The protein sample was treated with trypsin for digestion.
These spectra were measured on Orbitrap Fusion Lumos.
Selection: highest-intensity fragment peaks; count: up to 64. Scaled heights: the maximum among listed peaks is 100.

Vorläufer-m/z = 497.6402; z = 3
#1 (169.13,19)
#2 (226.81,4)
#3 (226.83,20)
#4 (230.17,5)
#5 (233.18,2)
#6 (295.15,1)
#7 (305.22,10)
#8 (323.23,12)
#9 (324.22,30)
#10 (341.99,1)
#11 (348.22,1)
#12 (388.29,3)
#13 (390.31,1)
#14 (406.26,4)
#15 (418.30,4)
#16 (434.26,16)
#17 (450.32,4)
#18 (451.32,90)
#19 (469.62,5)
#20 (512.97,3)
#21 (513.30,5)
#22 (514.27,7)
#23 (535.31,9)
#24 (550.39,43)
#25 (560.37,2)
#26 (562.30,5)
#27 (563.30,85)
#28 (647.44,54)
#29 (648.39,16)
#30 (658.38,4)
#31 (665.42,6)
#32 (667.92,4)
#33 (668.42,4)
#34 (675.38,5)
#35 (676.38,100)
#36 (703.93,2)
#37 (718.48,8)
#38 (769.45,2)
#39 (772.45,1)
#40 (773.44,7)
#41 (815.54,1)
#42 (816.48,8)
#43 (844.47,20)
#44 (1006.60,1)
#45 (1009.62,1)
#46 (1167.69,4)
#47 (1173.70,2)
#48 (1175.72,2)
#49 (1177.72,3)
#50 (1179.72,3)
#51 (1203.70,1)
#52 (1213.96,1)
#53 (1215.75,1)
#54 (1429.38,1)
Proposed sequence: [+304.2071]-EELPAPVK[+304.2071], very high
Chemical formula: C56[13C]14H117N11[15N]4O19
Precursor error: -0.9 ppm
Explained intensity: 77%
Bond coverage: 7 of 7
Precursor neutral mass: 1489.899 Da
Annotation:
| m/z | ion |
|---|---|
| 676.38 | b3 |
| 451.32 | y1 |
| 563.30 | b2 |
| 647.44 | y3 |
| 550.39 | y2 |
| 324.22 | y3^2 |
| 844.47 | b5 |
| 648.39 | a3 |
| 434.26 | b1 |
| 305.22 | tag ion |
| 535.31 | a2 |
| 718.48 | y4 |
| 816.48 | a5 |
| 773.44 | b4 |
| 658.38 | b3-18 |
| 406.26 | a1 |